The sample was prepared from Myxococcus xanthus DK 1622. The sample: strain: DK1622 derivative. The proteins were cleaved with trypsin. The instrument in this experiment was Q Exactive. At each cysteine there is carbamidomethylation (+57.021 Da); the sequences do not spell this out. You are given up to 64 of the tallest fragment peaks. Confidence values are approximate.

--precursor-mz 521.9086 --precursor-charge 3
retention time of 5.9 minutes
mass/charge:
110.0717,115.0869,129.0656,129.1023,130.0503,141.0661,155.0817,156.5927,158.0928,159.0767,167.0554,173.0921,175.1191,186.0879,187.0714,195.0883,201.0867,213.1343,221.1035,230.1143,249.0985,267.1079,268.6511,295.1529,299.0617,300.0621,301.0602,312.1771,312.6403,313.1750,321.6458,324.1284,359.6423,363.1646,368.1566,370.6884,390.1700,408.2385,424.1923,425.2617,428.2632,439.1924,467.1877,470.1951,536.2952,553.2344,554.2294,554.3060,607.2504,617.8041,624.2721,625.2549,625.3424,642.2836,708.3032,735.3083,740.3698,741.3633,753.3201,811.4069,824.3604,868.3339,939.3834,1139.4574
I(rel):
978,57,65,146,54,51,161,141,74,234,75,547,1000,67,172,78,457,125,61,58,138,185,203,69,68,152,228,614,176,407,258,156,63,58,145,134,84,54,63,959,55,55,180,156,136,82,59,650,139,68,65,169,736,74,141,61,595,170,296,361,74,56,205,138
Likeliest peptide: AEEHGTQADAEIHR (very high, 99%)
PTMs: none | Monoisotopic mass: 1562.7073 Da | Matched intensity: 82% | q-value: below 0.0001 | Organism: Myxococcus xanthus | Neutral mass: 1562.704 Da | Order not shown by the fragments: A1-E2, G5-T6
Ions assigned: imm H = 110.0717; GT-H2O internal = 141.0661; y2++ = 156.5927; y1-NH3 = 158.0928; GT internal = 159.0767; a2 = 173.0921; y1 = 175.1191; AD internal = 187.0714; HG internal = 195.0883; b2 = 201.0867; y3++ = 213.1343; TQ internal = 230.1143; EH-H2O internal = 249.0985; EH internal = 267.1079; y4-H2O++ = 268.6511; y2-NH3 = 295.1529; y2 = 312.1771; y5++ = 313.1750; EHG internal = 324.1284; b7-H2O++ = 368.1566; y6++ = 370.6884; y3-NH3 = 408.2385; HGTQ internal = 424.1923; y3 = 425.2617; a4 = 439.1924; b4 = 467.1877; b9++ = 470.1951; y4-H2O = 536.2952; y4 = 554.3060; b6-H2O = 607.2504; y11++ = 617.8041; b6 = 625.2549; y5 = 625.3424; b7-H2O = 735.3083; y6 = 740.3698; b7 = 753.3201; y7 = 811.4069; b8 = 824.3604; b9 = 939.3834; b11 = 1139.4574